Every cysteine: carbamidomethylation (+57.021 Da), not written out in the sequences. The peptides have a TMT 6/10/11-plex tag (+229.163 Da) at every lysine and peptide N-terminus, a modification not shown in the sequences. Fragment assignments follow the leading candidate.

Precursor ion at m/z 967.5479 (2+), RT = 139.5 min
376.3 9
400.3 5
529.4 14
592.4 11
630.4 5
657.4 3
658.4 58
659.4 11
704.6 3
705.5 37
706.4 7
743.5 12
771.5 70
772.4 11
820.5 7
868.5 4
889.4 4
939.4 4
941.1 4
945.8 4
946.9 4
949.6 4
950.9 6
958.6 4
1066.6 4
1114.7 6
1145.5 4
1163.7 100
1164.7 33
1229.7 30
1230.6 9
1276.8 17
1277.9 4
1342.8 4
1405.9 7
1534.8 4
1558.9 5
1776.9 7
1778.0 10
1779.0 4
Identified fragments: 376.3 = y1 +K, 592.4 = y3 +SE, 705.5 = y4 +I, 820.5 = y5 +D, 1066.6 = y7 +VF, 1163.7 = y8 +P, 1276.8 = y9 +I, 1405.9 = y10 +E, 1534.8 = y11 +E, 400.3 = b2 +GL, 529.4 = b3 +E, 658.4 = b4 +E, 771.5 = b5 +I, 868.5 = b6 +P, 1114.7 = b8 +VF, 1229.7 = b9 +D, 1342.8 = b10 +I, 1558.9 = b12 +SE, 630.4 = a4, 743.5 = a5, 958.6 = p-H2O^2, 659.4 = b4 iso1, 706.4 = y4 iso1, 772.4 = b5 iso1, 1164.7 = y8 iso1, 1230.6 = b9 iso1, 1277.9 = y9 iso1
Ranking:
1) GLEEIPVFDISEK [99%]
Formula: C83[13C]8H146N16[15N]2O27 | Calculated monoisotopic mass: 1933.0814 Da | Error: -0.1 ppm | Intensity explained: 89% | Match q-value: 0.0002 | Protein: Telomere-associated protein RIF1 (RIF1, Q5UIP0) | Protein positions: 2370-2382 | Species: Homo sapiens | Precursor neutral mass: 1933.081 Da | Residues the ladder does not order: G1-L2, V7-F8, S11-E12

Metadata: Taxon: Homo sapiens. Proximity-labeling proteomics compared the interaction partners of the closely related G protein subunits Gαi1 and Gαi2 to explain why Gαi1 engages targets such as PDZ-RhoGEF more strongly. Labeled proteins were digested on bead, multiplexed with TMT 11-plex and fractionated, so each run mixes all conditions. The protein sample was treated with trypsin for digestion. MS/MS on Orbitrap Fusion, fragmentation by CID. The fragment scans are low resolution (about ±0.5 m/z).